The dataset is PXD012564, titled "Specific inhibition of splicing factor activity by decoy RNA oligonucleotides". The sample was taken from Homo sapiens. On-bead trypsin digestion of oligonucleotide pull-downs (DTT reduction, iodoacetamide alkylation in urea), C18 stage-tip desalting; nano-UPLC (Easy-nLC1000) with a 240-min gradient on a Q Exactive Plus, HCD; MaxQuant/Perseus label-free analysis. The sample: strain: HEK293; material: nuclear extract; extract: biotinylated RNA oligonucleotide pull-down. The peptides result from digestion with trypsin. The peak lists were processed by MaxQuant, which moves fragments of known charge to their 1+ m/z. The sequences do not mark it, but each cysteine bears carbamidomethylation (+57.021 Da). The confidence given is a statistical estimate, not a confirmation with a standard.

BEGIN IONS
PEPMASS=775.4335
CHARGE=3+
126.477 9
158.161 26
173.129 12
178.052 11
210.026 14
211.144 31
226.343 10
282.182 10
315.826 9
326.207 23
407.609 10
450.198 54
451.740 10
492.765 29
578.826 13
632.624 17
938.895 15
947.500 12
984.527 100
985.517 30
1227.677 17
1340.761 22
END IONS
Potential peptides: {"TKSSYKAFAAIPTNTLLLEQK": "60%", "none of these": "40%"}
Observed mass: 2323.279 Da
Matched peaks: 578.826 [y10++]; 1340.761 [y12 +AI]; 984.527 [b9]; 492.765 [b9++]; 282.182 [int(AIP)]